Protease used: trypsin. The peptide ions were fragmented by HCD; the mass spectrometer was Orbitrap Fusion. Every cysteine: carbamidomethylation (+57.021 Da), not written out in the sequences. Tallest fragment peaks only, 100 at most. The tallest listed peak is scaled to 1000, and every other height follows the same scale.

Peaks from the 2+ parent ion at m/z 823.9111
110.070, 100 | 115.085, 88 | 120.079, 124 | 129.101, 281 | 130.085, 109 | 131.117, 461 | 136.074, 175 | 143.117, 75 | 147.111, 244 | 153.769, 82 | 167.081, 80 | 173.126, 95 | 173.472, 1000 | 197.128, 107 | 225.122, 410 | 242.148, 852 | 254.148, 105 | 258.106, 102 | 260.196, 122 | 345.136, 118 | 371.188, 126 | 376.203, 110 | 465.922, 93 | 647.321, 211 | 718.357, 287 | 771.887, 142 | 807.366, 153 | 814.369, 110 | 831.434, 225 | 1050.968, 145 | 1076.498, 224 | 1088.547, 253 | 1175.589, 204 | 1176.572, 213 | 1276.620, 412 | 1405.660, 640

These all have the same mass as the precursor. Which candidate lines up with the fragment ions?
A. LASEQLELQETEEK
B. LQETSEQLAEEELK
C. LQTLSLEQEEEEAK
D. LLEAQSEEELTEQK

Choose B, LQETSEQLAEEELK. In terms of matched b and y ions, the counts are 1 for A, 11 for B, 3 for C and 1 for D.

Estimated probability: 99%
Peak annotations:
147.111 → y1
260.196 → y2
647.321 → y5
718.357 → y6
831.434 → y7
1088.547 → y9
1175.589 → y10
1276.620 → y11
1405.660 → y12
242.148 → b2
371.188 → b3
129.101 → y1-18
130.085 → y1-17
225.122 → b2-17
258.106 → internal QE
345.136 → internal SEQ